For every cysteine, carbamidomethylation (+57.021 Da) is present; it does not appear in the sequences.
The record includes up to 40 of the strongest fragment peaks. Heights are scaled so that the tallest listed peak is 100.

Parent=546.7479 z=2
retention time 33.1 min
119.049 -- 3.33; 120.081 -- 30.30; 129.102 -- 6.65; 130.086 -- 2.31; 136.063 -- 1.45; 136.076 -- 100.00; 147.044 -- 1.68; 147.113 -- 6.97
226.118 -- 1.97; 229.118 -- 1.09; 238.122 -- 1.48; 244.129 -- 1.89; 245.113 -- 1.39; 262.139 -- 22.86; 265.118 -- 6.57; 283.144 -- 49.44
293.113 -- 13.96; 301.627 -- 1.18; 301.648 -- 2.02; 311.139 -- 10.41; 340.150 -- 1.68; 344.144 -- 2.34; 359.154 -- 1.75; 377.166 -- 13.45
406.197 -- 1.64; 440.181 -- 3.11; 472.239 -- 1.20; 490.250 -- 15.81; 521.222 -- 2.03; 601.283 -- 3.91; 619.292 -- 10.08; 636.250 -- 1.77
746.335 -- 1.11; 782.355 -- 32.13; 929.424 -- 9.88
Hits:
#1 YFYELDDK	99%
Theoretical neutral mass: 1091.4811 Da
Precursor error: +0.1 ppm
Explained intensity: 95%
Bonds covered: 7 of 7
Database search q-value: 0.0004
Residues the ladder does not order: none
Identified fragments: 120.081 -> immonium F, 129.102 -> y1-H2O, 130.086 -> y1-NH3, 136.076 -> immonium Y, 147.113 -> y1, 229.118 -> int LD, 244.129 -> y2-H2O, 245.113 -> y2-NH3, 262.139 -> y2, 265.118 -> int YE-CO, 283.144 -> a2, 293.113 -> int YE, 311.139 -> b2, 344.144 -> int LDD, 359.154 -> y3-H2O, 377.166 -> y3, 406.197 -> int YEL, 440.181 -> int FYE, 472.239 -> y4-H2O, 490.250 -> y4, 521.222 -> int YELD, 601.283 -> y5-H2O, 619.292 -> y5, 782.355 -> y6, 929.424 -> y7

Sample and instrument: The sample was sourced from Xenopus laevis. Sample details: material: calvaria bone (frontoparietal); time: stage NF60 (metamorphic tadpole). Proteins were subjected to digestion with trypsin. Acquired on Q Exactive HF-X with HCD.